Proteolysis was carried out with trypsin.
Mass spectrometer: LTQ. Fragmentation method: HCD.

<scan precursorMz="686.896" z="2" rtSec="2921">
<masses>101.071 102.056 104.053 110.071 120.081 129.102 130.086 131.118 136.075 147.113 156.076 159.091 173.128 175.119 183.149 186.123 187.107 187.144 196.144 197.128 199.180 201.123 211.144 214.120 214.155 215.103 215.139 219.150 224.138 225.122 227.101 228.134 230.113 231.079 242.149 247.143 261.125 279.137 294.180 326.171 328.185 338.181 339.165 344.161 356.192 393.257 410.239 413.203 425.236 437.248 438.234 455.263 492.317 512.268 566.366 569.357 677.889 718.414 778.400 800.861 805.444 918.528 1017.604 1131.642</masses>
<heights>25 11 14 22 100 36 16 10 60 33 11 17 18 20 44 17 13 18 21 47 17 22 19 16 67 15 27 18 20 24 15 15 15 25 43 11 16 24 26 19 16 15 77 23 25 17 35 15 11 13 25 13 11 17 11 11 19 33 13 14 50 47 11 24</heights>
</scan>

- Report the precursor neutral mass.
  A neutral mass of 1371.777 Da follows from (m/z − 1.00728) × 2.

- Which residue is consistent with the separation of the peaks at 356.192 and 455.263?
  The gap comes to 99.071. The residue that fits is valine (V), residue mass 99.068.

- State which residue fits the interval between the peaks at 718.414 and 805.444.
  The residue matching the gap of 87.030 is serine (S), residue mass 87.032.

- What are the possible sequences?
  1) QLNVISPEVVFK, probability 99%

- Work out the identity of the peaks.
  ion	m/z
Imm-F	120.081
b3-17	339.165
a2	214.155
y7	805.444
y8	918.528
b2	242.149
y1-18	129.102
y6	718.414
y1	147.113
y2	294.180
b4-17	438.234
a1	101.071
b3	356.192
y10	1131.642
b2-17	225.122
internal IS	201.123
b2-18	224.138
prec-18^2	677.889
internal PEV	326.171
internal IS-28	173.128
internal VF-28	219.150
internal NV-28	186.123
internal EVV	328.185
internal NV	214.120
y1-17	130.086
internal LN	228.134
internal SPEV	413.203
b3-18	338.181
internal PE	227.101
b4	455.263
b4-18	437.248
internal PEVV	425.236
y9	1017.604
Imm-E	102.056
y4	492.317
internal VF	247.143

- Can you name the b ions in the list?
  b2, b3 and b4.

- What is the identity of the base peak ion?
  At m/z 120.081 the ion is Imm-F, which denotes the immonium ion of phenylalanine.

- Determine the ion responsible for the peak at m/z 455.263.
  The signal at m/z 455.263 corresponds to b4, namely the first 4 residues (QLNV), charge 1+.